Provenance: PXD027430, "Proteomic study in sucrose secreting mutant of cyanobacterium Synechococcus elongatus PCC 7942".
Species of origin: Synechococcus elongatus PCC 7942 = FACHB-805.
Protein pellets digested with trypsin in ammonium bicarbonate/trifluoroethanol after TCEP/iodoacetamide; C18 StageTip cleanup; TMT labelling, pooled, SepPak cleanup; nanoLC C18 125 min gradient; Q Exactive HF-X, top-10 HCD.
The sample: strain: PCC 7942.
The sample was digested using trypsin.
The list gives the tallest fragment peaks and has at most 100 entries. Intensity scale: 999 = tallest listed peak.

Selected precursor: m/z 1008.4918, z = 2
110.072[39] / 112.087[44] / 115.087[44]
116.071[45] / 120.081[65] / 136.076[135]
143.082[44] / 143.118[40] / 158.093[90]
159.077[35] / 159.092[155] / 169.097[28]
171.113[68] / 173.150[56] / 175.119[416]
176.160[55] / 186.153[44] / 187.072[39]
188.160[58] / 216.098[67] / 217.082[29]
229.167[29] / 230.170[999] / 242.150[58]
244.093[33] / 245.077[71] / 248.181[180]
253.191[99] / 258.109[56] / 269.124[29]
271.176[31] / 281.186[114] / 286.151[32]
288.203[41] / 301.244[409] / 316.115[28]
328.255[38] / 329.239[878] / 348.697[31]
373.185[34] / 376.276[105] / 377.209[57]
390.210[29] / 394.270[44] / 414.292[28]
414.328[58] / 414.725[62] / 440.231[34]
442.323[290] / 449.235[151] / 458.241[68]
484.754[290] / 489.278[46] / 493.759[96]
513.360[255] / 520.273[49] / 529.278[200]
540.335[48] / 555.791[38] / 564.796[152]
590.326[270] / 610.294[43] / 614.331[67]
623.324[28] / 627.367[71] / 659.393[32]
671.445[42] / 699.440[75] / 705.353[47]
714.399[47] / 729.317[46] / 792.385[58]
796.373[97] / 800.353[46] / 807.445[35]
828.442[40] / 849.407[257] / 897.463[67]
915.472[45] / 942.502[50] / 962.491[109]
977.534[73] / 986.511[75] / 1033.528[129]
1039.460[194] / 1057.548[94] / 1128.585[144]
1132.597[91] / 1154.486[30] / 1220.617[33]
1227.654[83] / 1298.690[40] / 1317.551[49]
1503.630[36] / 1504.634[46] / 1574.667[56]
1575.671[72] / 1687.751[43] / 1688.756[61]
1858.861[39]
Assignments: 230.17 intact tag, 329.24 b1, 175.12 y1, 301.24 a1, 442.32 b2, 513.36 b3, 1039.46 y8, 159.09 immonium W, 136.08 immonium Y, 796.37 y6, 158.09 y1-17, 699.44 b4, 977.53 b6, 1575.67 y12 iso1, 1688.76 y13 iso1, 414.33 a2, 1574.67 y12, 1317.55 y10, 1504.63 y11 iso1, 112.09 immonium R-17, 1687.75 y13, 610.29 y5, 671.45 a4, 1503.63 y11, 373.19 y3-17, 1220.62 b8, 286.15 y2-17, 1154.49 y9, 390.21 y3
Sequence: [TMT6plex]-VIAWYDNEWGYSQR (99%)
Elemental formula: C91[13C]4H131N22[15N]O26; Monoisotopic mass: 2014.9740 Da; Error: -2.5 ppm; Intensity explained: 48%; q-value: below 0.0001